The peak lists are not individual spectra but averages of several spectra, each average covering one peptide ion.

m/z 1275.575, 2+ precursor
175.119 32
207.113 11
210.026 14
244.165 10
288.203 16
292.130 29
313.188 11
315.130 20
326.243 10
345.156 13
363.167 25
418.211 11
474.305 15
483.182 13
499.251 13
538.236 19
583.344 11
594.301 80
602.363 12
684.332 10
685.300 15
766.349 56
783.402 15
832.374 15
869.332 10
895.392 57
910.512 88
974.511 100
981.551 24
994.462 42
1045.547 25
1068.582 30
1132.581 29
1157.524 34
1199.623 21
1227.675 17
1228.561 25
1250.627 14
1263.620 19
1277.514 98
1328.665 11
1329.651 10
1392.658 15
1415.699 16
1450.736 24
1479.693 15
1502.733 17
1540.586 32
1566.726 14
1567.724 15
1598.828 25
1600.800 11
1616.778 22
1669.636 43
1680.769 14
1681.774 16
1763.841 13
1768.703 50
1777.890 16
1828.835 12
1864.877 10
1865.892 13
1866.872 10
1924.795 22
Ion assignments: y1 175.119, y2 288.203, y4 474.305, y5 602.363, y8 974.511, y9 1045.547, y10 1132.581, y11 1263.620, y12 1392.658, y13 1479.693, y14 1566.726, y15 1680.769, b3 292.130, b4 363.167, y8-64 910.512, y9-64 981.551, y10-64 1068.582, y11-64 1199.623, y12-64 1328.665, y13-64 1415.699, y14-64 1502.733, y15-64 1616.778, y15-17^2+ 832.374, y16-64 1763.841, y17-64 1864.877, b4-18 345.156, a2 207.113, y12-64 isotope 1329.651, y14 isotope 1567.724, y15 isotope 1681.774, y17-64 isotope 1865.892, y17-64 2nd isotope 1866.872
Peptide matches: {"SFGAMQTFNSSEMSAPQM[+15.9949]QSVLR": "99%"}
Modified residues: oxidation on M18
Calculated mass: 2549.1349 Da
Share of listed intensity explained: 46%
Cleavages seen: 14 of 22
Protein: Galactitol 1-phosphate 5-dehydrogenase (gatD, P0A9S3)
Position in protein: 203-225
Species: Escherichia coli

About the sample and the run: This sample is of Escherichia coli origin. MS/MS fragmentation: HCD.